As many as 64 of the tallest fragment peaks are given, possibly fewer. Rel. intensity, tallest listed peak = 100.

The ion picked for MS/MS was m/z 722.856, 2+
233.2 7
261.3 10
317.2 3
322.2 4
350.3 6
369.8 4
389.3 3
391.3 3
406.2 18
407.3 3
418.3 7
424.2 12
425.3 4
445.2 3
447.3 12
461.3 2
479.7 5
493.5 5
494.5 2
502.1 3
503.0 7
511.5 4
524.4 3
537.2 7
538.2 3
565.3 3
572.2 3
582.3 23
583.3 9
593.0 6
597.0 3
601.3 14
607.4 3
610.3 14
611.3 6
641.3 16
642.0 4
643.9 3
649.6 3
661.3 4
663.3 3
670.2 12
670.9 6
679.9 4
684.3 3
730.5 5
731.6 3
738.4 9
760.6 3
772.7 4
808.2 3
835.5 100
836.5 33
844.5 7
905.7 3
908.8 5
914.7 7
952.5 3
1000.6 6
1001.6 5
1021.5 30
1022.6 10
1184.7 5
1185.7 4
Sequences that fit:
1. YPYWPHRPIES [very high]
Mods: none; Chemical formula: C70H93N17O17; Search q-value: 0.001; Observed mass: 1443.697 Da; Termini: one end was not made by the enzyme; Residues the ladder does not order: P8-S11
Fragment ions:
ion	m/z
a_2	233.2
b_2	261.3
y_6++	369.8
b_3-H2O	406.2
b_3-H2O iso1	407.3
y_7++	418.3
b_3	424.2
b_3 iso1	425.3
y_4	445.2
a_4	582.3
y_5	601.3
b_4	610.3
b_4 iso1	611.3
y_10++	641.3
y_6	738.4
y_7	835.5
y_7 iso1	836.5
b_6	844.5
b_7	1000.6
b_7 iso1	1001.6
y_8	1021.5
y_8 iso1	1022.6
y_9	1184.7
y_9 iso1	1185.7

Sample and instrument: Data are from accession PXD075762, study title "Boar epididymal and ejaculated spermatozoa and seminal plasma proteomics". In terms of species, the sample is from Sus scrofa domesticus. Proteolysis: trypsin. Fragmentation: CID; instrument: LTQ Orbitrap Velos. Fragments were measured at unit resolution, so match them within 0.5 m/z.